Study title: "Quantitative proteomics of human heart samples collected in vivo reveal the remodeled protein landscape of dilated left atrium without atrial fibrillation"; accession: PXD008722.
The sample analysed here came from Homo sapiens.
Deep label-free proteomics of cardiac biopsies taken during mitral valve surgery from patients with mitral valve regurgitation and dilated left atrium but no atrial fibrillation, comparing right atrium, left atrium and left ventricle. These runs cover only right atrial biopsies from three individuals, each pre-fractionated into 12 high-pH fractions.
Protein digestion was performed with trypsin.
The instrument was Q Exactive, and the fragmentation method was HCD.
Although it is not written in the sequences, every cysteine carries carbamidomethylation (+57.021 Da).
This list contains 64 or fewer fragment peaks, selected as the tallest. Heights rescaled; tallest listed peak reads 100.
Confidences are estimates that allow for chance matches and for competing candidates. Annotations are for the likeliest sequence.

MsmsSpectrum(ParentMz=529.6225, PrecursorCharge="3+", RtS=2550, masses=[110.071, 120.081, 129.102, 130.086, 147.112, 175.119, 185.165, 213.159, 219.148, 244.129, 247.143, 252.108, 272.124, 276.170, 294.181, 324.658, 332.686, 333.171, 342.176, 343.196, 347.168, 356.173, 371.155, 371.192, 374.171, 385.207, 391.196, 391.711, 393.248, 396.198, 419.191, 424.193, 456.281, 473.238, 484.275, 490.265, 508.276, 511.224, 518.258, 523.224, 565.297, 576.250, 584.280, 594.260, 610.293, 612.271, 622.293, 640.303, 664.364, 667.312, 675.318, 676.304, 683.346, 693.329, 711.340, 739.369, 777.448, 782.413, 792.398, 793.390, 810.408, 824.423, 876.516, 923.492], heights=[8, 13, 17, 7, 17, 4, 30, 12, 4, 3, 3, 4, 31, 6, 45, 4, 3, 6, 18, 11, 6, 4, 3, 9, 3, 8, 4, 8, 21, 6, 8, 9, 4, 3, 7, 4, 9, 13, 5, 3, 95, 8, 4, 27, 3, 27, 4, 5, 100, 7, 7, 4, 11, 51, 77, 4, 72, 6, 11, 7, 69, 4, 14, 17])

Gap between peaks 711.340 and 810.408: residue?
Subtraction gives 99.068, which matches the residue mass of valine (V) (99.068).

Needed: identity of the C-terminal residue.
It is lysine (K).

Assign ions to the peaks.
147.112 is y1, 294.181 is y2, 393.248 is y3, 508.276 is y4, 565.297 is y5, 664.364 is y6, 332.686 is y6++, 777.448 is y7, 876.516 is y8, 424.193 is b4, 511.224 is b5, 612.271 is b6, 711.340 is b7, 356.173 is b7++, 810.408 is b8, 923.492 is b9, 129.102 is y1-H2O, 130.086 is y1-NH3, 276.170 is y2-H2O, 490.265 is y4-H2O, 594.260 is b6-H2O, 693.329 is b7-H2O, 347.168 is b7-H2O++, 792.398 is b8-H2O, 396.198 is a4, 584.280 is a6, 683.346 is a7, 782.413 is a8, 185.165 is internal VL-CO, 213.159 is internal VL, 219.148 is internal VF-CO, 247.143 is internal VF, 252.108 is internal NH, 272.124 is internal VGD, 371.192 is internal VGDV, 385.207 is internal LVGD, 419.191 is internal GDVF, 110.071 is imm(H), 120.081 is imm(F)

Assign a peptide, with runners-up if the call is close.
ATNHSTVVLVGDVFK
How sure: confident, 99%

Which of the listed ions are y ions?
y1, y2, y3, y4, y5, y6, y7 and y8.

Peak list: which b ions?
b4, b5, b6, b7, b8 and b9.